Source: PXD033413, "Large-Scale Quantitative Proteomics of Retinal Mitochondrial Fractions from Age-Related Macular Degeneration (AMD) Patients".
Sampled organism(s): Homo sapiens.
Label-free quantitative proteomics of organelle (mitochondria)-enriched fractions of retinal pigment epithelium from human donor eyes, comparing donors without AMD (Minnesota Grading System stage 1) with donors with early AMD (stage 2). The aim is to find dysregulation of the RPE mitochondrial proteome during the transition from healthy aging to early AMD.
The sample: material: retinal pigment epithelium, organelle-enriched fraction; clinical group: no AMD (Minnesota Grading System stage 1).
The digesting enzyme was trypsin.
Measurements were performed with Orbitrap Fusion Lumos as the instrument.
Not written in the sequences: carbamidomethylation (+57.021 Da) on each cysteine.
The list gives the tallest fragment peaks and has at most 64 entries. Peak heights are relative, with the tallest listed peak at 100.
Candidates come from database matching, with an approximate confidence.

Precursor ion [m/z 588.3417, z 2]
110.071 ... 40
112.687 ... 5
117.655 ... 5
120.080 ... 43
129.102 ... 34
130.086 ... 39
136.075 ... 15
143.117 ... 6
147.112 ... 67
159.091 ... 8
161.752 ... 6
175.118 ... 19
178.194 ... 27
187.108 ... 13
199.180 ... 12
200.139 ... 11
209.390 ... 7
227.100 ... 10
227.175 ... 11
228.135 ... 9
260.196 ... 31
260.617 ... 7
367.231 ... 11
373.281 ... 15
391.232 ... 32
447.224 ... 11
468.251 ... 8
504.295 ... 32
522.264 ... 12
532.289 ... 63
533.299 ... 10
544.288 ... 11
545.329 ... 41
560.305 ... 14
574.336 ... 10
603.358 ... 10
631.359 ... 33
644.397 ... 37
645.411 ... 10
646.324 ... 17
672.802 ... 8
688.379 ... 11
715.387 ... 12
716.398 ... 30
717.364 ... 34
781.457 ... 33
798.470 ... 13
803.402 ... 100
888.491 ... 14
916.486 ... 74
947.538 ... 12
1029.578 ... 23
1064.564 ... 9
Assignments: 147.11 [y(1)+], 260.20 [y(2)+], 373.28 [y(3)+], 545.33 [y(5)+], 644.40 [y(6)+], 781.46 [y(7)+], 391.23 [y(7)++], 532.29 [b(5)+], 631.36 [b(6)+], 688.38 [b(7)+], 803.40 [b(8)+], 916.49 [b(9)+], 1029.58 [b(10)+], 129.10 [y(1)-H2O+], 130.09 [y(1)-NH3+], 504.30 [a(5)+], 603.36 [a(6)+], 888.49 [a(9)+], 199.18 [int(LL-CO)], 227.18 [int(LL)], 110.07 [H immonium]
Candidate peptides:
1) (-17.03)-QGLLHVGDIIK (99%)
Share of listed intensity explained: 64%; Backbone bonds with an ion: 7 of 10; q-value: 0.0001; Measured neutral mass: 1174.669 Da; Residues whose order the peaks leave open: Q1-L4